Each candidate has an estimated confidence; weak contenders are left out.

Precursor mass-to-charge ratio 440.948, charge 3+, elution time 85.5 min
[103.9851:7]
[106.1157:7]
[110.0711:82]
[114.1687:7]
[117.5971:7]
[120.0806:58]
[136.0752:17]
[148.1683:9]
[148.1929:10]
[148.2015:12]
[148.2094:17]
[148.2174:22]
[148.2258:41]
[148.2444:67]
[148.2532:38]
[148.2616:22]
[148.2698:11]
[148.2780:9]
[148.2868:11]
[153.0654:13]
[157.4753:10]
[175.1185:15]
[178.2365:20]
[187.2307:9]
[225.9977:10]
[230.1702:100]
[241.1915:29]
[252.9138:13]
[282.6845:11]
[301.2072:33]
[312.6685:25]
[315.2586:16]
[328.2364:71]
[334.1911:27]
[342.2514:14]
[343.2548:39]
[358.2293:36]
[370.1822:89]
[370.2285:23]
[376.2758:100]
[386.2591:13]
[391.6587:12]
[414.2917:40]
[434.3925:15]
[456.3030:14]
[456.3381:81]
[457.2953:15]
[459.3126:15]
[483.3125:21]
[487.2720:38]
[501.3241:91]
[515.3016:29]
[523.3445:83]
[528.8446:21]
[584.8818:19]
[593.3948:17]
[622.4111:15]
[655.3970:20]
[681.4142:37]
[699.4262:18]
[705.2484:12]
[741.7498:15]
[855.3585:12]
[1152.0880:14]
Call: (tmt)-ALSPTVFK(tmt) (confidence 0.99)
Modifications: a TMT 6/10/11-plex tag on the N-terminus and a TMT 6/10/11-plex tag on K8
Elemental formula: C57[13C]8H107N11[15N]2O15
Explained intensity: 33%
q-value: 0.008
Observed mass: 1319.822 Da
Order not shown by the fragments: P4-T5
Peak labels: 120.0806 = imm. F; 230.1702 = cleaved tag; 301.2072 = b1; 376.2758 = y1; 414.2917 = b2; 483.3125 = b3-H2O; 501.3241 = b3; 523.3445 = y2; 622.4111 = y3; 681.4142 = b5-H2O; 699.4262 = b5

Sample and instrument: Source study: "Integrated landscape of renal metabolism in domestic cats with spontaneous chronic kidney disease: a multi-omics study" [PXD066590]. The sample originates from Felis catus. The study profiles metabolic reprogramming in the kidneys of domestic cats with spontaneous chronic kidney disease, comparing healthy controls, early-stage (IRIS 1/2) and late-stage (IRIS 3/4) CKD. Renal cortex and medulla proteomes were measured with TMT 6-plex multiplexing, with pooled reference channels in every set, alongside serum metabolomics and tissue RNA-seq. Sample conditions: material: kidney medulla. The digestion used trypsin. For these measurements the instrument was Orbitrap Fusion Lumos.